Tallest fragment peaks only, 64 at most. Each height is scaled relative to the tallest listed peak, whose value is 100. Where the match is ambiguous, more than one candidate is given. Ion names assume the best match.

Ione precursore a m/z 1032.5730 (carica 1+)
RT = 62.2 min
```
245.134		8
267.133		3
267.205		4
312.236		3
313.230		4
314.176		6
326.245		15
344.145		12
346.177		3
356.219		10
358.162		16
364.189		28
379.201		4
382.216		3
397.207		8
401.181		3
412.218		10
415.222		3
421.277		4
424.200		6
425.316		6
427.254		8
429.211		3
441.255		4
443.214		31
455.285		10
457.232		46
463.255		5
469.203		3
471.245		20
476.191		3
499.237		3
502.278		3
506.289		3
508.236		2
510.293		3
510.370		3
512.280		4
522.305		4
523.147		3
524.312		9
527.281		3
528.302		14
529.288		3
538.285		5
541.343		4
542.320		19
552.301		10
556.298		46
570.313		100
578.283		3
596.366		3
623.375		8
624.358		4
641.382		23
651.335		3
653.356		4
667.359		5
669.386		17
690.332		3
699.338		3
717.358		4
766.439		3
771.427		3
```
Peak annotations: y2 (267.133), y3 (364.189), y4 (463.255), y5 (578.283), b3 (326.245), b4 (455.285), b5 (570.313), b6 (669.386), b7 (766.439), y3-18 (346.177), b5-18 (552.301), a5 (542.320), a6 (641.382), internal EDV (344.145), internal LIE (356.219), internal IED (358.162), internal IEDV (457.232), internal LIED (471.245)
Best hit: VLIEDVPFT (prob. 98%)
Calculated monoisotopic mass: 1031.5539 Da | Precursor error: +11.4 ppm | Matched intensity: 55% | Bonds covered: 5 of 8 | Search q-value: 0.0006 | Protein's organism: Homo sapiens | Measured neutral mass: 1031.566 Da | Residues the ladder does not order: V1-I3, F8-T9

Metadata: The material is from Homo sapiens. Sample details: material: pancreatic islets; clinical group: non-diabetic donor; treatment: none (untreated); extract: HLA class I-bound peptides (W6/32 immunoprecipitation). Which protease was used? None; the peptides were measured undigested. The peptides were measured on timsTOF SCP.